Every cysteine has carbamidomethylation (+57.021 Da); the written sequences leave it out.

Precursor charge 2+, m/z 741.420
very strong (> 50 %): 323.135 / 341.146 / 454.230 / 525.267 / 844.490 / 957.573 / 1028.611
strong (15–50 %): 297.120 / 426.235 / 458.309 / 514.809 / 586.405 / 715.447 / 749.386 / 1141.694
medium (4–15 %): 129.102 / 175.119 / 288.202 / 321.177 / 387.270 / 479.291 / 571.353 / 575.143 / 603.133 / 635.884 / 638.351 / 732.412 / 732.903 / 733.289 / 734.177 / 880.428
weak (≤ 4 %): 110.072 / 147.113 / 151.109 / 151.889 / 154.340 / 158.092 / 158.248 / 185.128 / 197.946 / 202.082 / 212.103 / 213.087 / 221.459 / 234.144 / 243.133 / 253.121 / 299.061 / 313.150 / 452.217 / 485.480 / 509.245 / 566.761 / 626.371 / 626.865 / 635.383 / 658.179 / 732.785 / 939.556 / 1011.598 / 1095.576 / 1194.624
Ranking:
1. [Gln->pyro-Glu]-QTQLALEEKAVLR (prob. 99%)
PTMs: cyclisation to pyroglutamate on the N-terminus
Formula: C65H112N18O21
Explained intensity: 87%
Bond coverage: 11 of 12
Protein match: Plasmalemma vesicle-associated protein (PLVAP, Q9BX97)
Protein positions: 343-355
Protein's organism: Homo sapiens
Observed mass: 1480.825 Da
Annotated peaks: 158.092: y1-NH3, 175.119: y1, 185.128: int. LA, 213.087: b2, 243.133: int. LE, 288.202: y2, 313.150: a3, 323.135: b3-H2O, 341.146: b3, 387.270: y3, 426.235: a4, 454.230: b4, 458.309: y4, 479.291: y8++, 514.809: y9++, 525.267: b5, 571.353: y10++, 586.405: y5, 626.371: y11-H2O++, 626.865: y11-NH3++, 635.383: y11++, 635.884: y11++ iso1, 638.351: b6, 715.447: y6, 732.412: parent-H2O++, 732.903: parent-NH3++, 749.386: b7-H2O, 844.490: y7, 939.556: y8-H2O, 957.573: y8, 1028.611: y9, 1095.576: b10, 1141.694: y10

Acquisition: Species sampled: Homo sapiens. Digestion was done with trypsin. Tandem mass spectra were obtained by HCD.